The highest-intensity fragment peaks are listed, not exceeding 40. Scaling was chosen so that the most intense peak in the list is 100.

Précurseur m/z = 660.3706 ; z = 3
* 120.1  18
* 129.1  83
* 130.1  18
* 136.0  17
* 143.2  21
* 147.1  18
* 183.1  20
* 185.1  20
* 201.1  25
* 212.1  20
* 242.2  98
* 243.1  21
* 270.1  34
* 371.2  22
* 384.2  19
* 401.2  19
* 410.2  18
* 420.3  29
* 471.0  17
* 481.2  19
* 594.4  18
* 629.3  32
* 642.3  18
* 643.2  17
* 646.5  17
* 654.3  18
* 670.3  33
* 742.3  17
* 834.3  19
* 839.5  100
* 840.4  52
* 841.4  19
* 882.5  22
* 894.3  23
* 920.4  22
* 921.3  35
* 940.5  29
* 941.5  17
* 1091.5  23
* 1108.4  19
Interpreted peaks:
839.5: y8+
242.2: a2+
129.1: a1+ or y1-H2O+
840.4: y8+ isotope
270.1: b2+
670.3: b6+
629.3: y6+
940.5: y9+
420.3: y8++
371.2: b3+
384.2: b7++
654.3: parent-H2O+++
642.3: a6+
410.2: b4-H2O+
147.1: y1+
742.3: y7+
646.5: y13-H2O++
941.5: y9+ isotope
471.0: y9++
What it could be:
* [Carbamidomethyl]-VITGQNPNSATPIAQAIVK (prob. 40%)
Precursor neutral mass: 1978.090 Da

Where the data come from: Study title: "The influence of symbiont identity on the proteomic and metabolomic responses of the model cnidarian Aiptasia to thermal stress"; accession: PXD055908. Organism of origin: Exaiptasia diaphana. Recorded for this sample: material: host tissue fraction (symbionts removed). Proteins were subjected to digestion with trypsin. The spectra come from Orbitrap Fusion Lumos, and fragmentation was by HCD. MS2 resolution: low (0.5 m/z tolerance).